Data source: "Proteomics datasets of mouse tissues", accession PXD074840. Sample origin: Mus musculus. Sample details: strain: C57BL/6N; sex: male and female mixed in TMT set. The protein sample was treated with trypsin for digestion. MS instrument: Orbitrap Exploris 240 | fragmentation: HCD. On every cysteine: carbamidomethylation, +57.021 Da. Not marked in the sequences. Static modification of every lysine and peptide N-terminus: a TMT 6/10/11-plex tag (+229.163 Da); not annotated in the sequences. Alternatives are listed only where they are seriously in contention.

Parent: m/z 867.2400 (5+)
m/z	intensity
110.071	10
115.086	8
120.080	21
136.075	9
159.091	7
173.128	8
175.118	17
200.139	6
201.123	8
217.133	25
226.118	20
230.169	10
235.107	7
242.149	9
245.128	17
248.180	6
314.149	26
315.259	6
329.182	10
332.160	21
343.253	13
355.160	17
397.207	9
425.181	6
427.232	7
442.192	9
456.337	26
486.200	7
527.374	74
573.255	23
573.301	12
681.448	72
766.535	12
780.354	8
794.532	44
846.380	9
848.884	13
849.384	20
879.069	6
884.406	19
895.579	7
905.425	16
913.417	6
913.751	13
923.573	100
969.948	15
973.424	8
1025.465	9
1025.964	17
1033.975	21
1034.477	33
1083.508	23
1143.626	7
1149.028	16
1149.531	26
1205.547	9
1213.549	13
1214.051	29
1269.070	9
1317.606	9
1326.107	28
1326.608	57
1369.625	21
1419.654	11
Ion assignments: 175.118 -> y1, 573.255 -> y4, 973.424 -> y7, 780.354 -> y12++, 848.884 -> y13++, 905.425 -> y14++, 969.948 -> y15++, 1033.975 -> y16++, 1083.508 -> y17++, 1149.028 -> y18++, 1213.549 -> y19++, 1326.107 -> y21++, 884.406 -> y21+++, 1369.625 -> y22++, 913.417 -> y22+++, 343.253 -> b1, 456.337 -> b2, 527.374 -> b3, 681.448 -> b5, 794.532 -> b6, 923.573 -> b7, 1025.465 -> y16-NH3++, 1269.070 -> y20-NH3++, 315.259 -> a1, 766.535 -> a6, 895.579 -> a7, 173.128 -> internal-SL-CO, 201.123 -> internal-SL, 217.133 -> internal-PF-CO, 226.118 -> internal-PQ, 235.107 -> internal-FS, 242.149 -> internal-LQ, 245.128 -> internal-PF, 314.149 -> internal-PFS-H2O, 329.182 -> internal-SLQ, 332.160 -> internal-PFS, 355.160 -> internal-PQE, 397.207 -> internal-PGIE, 442.192 -> internal-SPQE, 486.200 -> internal-PQEM, 573.301 -> internal-PFSLQ, 110.071 -> imm H, 120.080 -> imm F, 230.169 -> tag ion, 849.384 -> y13++ 13C, 913.751 -> y22+++ 13C, 1025.964 -> y16-NH3++ 13C, 1034.477 -> y16++ 13C, 1149.531 -> y18++ 13C, 1214.051 -> y19++ 13C, 1326.608 -> y21++ 13C
Peptide candidates:
1) ILAPGIEPFSLQVSPQEMVQEIHQVLMDREDTCHR [very strong]
PTMs: only the fixed ones; Calculated monoisotopic mass: 4331.1704 Da; Error: -1.6 ppm; Intensity explained: 91%; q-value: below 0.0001; Taxon: Mus musculus; Precursor neutral mass: 4331.164 Da